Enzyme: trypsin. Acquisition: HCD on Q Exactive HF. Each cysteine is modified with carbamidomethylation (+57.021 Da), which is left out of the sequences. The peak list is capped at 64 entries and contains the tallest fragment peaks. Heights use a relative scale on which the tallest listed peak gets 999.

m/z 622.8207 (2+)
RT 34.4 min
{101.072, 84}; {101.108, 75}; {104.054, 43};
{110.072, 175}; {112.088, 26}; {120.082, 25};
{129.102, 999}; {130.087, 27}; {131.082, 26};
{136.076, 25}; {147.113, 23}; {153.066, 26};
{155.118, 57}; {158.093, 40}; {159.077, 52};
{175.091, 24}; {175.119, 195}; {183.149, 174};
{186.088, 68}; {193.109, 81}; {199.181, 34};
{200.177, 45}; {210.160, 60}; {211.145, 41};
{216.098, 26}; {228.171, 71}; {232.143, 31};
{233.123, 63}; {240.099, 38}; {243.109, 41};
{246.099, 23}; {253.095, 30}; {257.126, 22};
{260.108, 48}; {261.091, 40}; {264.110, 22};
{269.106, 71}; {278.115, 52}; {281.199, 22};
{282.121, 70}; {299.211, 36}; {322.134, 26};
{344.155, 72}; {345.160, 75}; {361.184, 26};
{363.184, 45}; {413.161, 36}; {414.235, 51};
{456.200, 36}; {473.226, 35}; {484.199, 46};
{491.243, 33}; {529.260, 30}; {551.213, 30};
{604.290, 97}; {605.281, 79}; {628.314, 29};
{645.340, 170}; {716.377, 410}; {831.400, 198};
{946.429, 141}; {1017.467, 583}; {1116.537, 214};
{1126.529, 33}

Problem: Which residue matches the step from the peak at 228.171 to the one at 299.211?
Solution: The two peaks differ by 71.040; this matches alanine (A), residue mass 71.037.

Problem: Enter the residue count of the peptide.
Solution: The peptide has 11 residues.

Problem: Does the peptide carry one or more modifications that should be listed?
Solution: Nope.

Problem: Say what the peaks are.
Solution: 175.119 y1 +R; 645.340 y5; 716.377 y6 +A; 831.400 y7 +D; 946.429 y8 +D; 1017.467 y9 +A; 1116.537 y10 +V; 228.171 b2 +KV; 299.211 b3 +A; 414.235 b4 +D; 529.260 b5 +D; 158.093 y1-NH3; 628.314 y5-NH3; 210.160 b2-H2O; 211.145 b2-NH3; 281.199 b3-H2O; 101.108 a1; 200.177 a2; 261.091 internal ME; 104.054 imm(M); 112.088 imm(R-NH3)

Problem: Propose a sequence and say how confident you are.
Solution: KVADDAPLMER (0.99)

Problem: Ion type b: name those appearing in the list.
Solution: b2, b3, b4 and b5.

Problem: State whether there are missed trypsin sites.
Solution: Yes; the enzyme missed 1, after K1.

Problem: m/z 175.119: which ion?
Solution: At m/z 175.119 the ion is y1, which denotes the last residue (R), charge 1+.

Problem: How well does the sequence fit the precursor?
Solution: Using the theoretical m/z of 622.8188, one obtains an error of +3.0 ppm.